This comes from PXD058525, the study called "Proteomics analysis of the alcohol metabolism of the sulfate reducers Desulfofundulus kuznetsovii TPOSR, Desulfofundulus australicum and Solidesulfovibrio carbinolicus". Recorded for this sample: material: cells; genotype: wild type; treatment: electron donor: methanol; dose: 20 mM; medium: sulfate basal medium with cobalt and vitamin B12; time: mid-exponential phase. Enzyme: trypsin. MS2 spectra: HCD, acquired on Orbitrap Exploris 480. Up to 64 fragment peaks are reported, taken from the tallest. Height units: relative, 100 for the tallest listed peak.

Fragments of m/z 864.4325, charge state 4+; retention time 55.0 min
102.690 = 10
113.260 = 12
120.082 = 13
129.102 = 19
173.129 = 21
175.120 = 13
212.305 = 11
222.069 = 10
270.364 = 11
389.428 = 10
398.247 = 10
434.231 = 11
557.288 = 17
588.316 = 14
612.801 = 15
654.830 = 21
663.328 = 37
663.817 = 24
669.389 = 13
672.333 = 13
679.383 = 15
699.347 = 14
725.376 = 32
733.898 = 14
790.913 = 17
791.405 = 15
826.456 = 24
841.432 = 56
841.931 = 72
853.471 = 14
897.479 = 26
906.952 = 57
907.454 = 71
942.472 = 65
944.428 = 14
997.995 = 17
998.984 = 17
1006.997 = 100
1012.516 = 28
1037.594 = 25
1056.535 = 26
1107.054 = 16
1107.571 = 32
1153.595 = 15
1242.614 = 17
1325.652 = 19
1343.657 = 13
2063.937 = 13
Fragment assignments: 175.120 -> y1 +R, 588.316 -> y5, 725.376 -> y6 +H, 853.471 -> y7 +K, 1037.594 -> y9 +AL, 790.913 -> y14++, 841.432 -> y15++ +T, 906.952 -> y16++ +M, 942.472 -> y17++ +A, 1006.997 -> y18++ +E, 1056.535 -> y19++ +V, 1107.054 -> y20++ +T, 679.383 -> b6, 826.456 -> b7 +F, 897.479 -> b8 +A, 1012.516 -> b9 +N(deam), 557.288 -> b10++ +T, 1242.614 -> b11 +E, 1343.657 -> b12 +T, 672.333 -> b12++, 997.995 -> y18-H2O++, 612.801 -> b11-H2O++, 1325.652 -> b12-H2O, 663.328 -> b12-H2O++, 663.817 -> b12-NH3++, 120.082 -> imm(F), 841.931 -> y15++ isotope, 907.454 -> y16++ isotope
Candidates: {"TIVHDLFAN(deam)TETVEAMTDEALDALKHGEVQR": "firm"}
Formula: C148H236N40O53S
Cleavages seen: 17 of 30
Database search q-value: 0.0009
Source protein: YfdX protein (C3Y92_06060, A0A4P6HNT1)
Residues: 113-143
Residues whose order the peaks leave open: T1-L6, D18-D22, A23-L24, G27-Q30